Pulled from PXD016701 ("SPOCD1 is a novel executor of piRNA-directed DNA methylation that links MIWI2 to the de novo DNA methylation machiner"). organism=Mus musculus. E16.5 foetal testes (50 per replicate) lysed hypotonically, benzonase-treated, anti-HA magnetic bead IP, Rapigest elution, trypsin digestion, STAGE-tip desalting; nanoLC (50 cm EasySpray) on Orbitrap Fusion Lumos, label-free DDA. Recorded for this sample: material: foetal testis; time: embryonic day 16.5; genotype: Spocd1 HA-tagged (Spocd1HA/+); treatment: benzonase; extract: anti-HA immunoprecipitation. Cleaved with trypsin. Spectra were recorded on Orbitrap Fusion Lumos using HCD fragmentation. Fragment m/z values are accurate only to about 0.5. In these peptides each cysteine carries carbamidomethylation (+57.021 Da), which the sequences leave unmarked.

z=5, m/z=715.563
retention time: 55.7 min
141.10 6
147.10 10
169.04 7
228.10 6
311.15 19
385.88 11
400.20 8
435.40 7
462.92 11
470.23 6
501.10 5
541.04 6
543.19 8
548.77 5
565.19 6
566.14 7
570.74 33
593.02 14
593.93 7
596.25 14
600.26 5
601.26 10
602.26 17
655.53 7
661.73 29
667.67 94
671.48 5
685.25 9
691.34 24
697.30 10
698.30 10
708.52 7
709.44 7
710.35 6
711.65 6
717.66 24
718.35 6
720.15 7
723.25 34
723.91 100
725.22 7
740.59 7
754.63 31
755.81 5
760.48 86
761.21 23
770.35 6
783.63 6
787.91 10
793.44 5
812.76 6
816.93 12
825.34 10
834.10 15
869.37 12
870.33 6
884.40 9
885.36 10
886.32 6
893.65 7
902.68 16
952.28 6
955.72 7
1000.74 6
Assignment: (pyro)-QAQPSSKPASDVVQPAPVHTQGQVNDENRRPPR (confidence 90%)
Modified residues: cyclisation to pyroglutamate on the N-terminus; Matched intensity: 23%; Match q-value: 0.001; From protein: Protein LSM14 homolog B (Lsm14b, Q8CGC4); Protein positions: 189-221; Stretches of unproven order: Q1-Q3, P4-A16, T20-D26, E27-R33
Fragment matches: 462.92 (y7^2), 834.10 (y14^2), 902.68 (y15^2), 952.28 (y16^2), 1000.74 (y17^2), 667.67 (y17^3), 311.15 (b3), 787.91 (b16^2), 884.40 (b26^3), 565.19 (b6-NH3), 691.34 (y18^3 or y11^2)